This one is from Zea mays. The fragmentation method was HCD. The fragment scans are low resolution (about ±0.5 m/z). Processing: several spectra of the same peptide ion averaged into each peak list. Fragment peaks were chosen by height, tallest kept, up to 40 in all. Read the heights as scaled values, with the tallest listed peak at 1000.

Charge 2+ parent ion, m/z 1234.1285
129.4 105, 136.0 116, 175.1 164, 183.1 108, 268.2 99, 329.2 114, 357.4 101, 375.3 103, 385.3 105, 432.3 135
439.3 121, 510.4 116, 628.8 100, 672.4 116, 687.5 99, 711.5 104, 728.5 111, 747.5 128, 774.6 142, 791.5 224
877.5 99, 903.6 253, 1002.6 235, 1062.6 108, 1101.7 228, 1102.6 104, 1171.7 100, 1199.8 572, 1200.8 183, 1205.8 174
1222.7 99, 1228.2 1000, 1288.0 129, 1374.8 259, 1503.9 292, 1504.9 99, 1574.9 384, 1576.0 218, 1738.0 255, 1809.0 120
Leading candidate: MASLGQAAYAESSVVVEQTIGSIR
Conf.: 0.99
Other candidates: none in contention
Modifications: none
Calculated mass: 2466.2424 Da
Cleavages seen: 12 of 23
Stretches of unproven order: M1-A7, Q18-I20, G21-R24
Assignments: 432.3 y4; 774.6 y7; 903.6 y8; 1002.6 y9; 1101.7 y10; 1200.8 y11; 1288.0 y12; 1374.8 y13; 1503.9 y14; 1574.9 y15; 1738.0 y16; 1809.0 y17; 357.4 y3-H2O; 385.3 b4-H2O; 175.1 y1 or a2; 375.3 y3 or a4; 1102.6 y10+i; 1504.9 y14+i; 1576.0 y15+i